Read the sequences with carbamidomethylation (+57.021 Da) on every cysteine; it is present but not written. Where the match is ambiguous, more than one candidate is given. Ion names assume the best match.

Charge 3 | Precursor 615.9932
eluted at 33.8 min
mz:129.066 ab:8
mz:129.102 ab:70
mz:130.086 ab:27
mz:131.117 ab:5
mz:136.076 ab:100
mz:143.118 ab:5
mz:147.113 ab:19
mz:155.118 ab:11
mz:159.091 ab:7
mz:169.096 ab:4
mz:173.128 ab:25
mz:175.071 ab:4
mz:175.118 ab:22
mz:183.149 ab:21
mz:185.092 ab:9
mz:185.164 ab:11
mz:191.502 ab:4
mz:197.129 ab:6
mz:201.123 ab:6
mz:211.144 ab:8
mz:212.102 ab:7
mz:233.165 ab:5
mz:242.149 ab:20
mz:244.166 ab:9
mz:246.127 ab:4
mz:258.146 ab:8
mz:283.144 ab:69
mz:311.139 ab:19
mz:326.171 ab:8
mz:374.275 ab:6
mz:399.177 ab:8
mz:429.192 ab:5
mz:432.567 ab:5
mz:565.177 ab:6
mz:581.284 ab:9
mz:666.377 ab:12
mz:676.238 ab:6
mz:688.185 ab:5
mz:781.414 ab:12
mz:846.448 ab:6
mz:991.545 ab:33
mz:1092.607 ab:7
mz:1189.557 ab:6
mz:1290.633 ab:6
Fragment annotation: 147.113 is y1 +K; 374.275 is y3 +KV; 666.377 is y5 +YE; 781.414 is y6 +D; 991.545 is y8 +PL; 311.139 is b2 +YF; 129.102 is y1-H2O; 130.086 is y1-NH3; 283.144 is a2; 183.149 is internal PL-CO; 211.144 is internal PL; 242.149 is internal LQ; 258.146 is internal EK; 326.171 is internal PLD; 136.076 is immonium Y
Possible sequences:
1. YFLQTTTPLDYEKVK | very high
Chemical formula: C87H132N18O26
Precursor mass error: +0.9 ppm
Intensity explained: 66%
Backbone bonds with an ion: 6 of 14
Protein match: Protocadherin-1 (PCDH1, Q08174)
Precursor neutral mass: 1844.958 Da
Order not shown by the fragments: Y1-F2, L3-T7, P8-L9, Y11-E12, K13-V14

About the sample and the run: Material from Homo sapiens was analysed. Sample conditions: material: lung tissue; clinical group: adjacent non-tumor lung; method: label-free LC-MS/MS, Q Exactive, basic reversed-phase fractionation; fraction: bRPLC fraction 04. Protein cleavage by trypsin. The experiment used HCD for fragmentation.